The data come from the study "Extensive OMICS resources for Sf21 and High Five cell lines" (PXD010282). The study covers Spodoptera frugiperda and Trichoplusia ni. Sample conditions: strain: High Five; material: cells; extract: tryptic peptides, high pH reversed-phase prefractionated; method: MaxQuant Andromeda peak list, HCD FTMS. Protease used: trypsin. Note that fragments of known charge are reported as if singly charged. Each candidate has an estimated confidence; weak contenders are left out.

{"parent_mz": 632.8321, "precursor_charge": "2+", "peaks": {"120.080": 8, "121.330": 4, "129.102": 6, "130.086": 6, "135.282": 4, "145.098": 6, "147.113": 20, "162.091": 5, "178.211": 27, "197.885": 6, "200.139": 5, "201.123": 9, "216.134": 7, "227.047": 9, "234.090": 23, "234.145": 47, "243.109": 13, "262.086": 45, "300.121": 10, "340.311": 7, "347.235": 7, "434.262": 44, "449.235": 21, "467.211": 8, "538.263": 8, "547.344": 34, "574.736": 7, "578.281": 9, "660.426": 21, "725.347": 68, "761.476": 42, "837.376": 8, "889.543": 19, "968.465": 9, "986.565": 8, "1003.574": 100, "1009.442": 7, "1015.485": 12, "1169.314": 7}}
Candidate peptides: {"TC[Carbamidomethyl]NQTILSLSK": "very strong, 99%"}
Modifications: carbamidomethylation on C2 | Chemical formula: C52H93N15O19S | Theoretical neutral mass: 1263.6493 Da | Matched intensity: 64% | Bond coverage: 9 of 10 | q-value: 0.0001 | Precursor neutral mass: 1263.650 Da | Residues the ladder does not order: T1-C2
Assignments:
129.10 y1-H2O
130.09 y1-NH3
147.11 y1
201.12 internal-LS
216.13 y2-H2O
234.09 a2
234.15 y2
243.11 internal-NQ
262.09 b2
347.24 y3
434.26 y4
547.34 y5
660.43 y6
761.48 y7
889.54 y8
986.57 y9-NH3
1003.57 y9